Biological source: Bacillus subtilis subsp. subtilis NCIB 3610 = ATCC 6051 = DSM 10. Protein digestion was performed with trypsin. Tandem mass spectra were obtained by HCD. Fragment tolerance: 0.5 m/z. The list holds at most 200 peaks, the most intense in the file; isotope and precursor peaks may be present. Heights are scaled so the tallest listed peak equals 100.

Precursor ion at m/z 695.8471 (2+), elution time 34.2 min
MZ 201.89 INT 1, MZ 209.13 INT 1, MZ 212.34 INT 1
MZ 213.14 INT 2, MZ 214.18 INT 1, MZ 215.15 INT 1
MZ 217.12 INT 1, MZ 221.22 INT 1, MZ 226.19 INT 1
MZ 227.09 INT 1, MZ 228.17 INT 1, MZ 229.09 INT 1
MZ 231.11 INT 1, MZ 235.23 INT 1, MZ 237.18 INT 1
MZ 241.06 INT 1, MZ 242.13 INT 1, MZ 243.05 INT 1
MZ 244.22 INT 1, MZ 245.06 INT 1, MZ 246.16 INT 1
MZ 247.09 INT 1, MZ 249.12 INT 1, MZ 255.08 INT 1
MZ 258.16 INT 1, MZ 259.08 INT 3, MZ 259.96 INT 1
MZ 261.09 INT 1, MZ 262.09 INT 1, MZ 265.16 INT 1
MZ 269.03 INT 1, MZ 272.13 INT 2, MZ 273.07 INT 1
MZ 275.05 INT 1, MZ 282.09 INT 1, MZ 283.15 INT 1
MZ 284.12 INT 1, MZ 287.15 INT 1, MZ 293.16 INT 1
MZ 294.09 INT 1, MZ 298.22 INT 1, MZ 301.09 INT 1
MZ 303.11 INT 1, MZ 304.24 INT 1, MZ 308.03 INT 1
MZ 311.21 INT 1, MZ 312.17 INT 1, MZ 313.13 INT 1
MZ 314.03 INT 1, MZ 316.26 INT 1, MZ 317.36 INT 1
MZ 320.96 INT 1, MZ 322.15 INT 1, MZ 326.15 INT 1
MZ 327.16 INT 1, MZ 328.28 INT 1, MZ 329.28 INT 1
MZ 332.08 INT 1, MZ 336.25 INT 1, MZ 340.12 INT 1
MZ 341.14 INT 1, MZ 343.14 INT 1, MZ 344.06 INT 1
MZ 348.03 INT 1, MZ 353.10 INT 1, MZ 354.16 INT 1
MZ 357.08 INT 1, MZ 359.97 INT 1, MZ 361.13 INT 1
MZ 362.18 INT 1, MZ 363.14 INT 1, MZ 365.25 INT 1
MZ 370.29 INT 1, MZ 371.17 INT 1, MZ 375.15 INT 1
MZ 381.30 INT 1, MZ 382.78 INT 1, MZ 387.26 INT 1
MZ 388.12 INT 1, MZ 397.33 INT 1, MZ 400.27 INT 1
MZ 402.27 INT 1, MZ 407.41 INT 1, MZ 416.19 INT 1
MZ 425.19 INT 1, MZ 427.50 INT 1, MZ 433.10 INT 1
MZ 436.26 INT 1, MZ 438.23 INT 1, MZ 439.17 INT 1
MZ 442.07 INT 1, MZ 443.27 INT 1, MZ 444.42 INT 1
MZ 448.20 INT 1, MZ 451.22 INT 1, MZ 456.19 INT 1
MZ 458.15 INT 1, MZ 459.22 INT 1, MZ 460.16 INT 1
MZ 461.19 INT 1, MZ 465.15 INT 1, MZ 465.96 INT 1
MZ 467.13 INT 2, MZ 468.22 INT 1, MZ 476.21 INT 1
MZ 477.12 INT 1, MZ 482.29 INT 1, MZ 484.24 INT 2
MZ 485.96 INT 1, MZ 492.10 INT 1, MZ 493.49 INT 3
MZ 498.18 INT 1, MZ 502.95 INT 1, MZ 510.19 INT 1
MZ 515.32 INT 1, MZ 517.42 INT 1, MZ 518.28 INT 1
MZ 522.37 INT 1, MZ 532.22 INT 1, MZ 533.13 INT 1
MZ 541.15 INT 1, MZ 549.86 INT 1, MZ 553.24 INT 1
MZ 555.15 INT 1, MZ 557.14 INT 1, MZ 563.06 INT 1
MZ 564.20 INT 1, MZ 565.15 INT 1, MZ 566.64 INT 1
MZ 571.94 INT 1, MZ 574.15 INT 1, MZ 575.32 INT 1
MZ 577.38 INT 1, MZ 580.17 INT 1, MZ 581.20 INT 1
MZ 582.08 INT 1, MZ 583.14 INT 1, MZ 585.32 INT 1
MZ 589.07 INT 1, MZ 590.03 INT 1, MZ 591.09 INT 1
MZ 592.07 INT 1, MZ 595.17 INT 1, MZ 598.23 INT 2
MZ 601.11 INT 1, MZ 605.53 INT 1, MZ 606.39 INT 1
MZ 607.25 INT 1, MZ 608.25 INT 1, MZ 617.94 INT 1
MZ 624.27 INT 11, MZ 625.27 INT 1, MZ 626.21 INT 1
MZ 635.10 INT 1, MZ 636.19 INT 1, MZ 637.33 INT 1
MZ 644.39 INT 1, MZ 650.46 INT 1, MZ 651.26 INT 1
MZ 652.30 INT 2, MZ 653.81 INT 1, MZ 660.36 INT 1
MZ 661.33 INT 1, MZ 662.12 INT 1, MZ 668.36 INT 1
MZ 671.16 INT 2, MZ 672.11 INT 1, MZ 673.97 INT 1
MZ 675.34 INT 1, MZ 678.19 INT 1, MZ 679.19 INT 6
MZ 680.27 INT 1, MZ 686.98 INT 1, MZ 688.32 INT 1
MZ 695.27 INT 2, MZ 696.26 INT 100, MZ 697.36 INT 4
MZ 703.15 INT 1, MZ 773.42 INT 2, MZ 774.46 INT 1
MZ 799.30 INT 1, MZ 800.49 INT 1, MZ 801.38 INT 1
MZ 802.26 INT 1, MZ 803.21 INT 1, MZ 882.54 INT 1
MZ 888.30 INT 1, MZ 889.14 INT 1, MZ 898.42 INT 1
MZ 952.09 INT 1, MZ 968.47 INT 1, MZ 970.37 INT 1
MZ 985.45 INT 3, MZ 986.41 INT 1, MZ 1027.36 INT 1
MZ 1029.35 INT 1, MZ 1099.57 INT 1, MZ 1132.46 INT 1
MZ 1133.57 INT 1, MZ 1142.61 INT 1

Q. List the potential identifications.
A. EEFPDLKVEER (99%)

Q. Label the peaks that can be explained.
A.
a2+ 231.11
b2-H2O+ 241.06
b2+ 259.08
y2-NH3+ 287.15
y2+ 304.24
y6++ 387.26
y3+ 433.10
y8-H2O++ 484.24
y8++ 493.49
y4+ 532.22
y4+ isotope 533.13
y5+ 660.36
y5+ isotope 661.33
precursor-H2O++ 686.98
y6+ 773.42
y6+ isotope 774.46
y8+ 985.45
y8+ isotope 986.41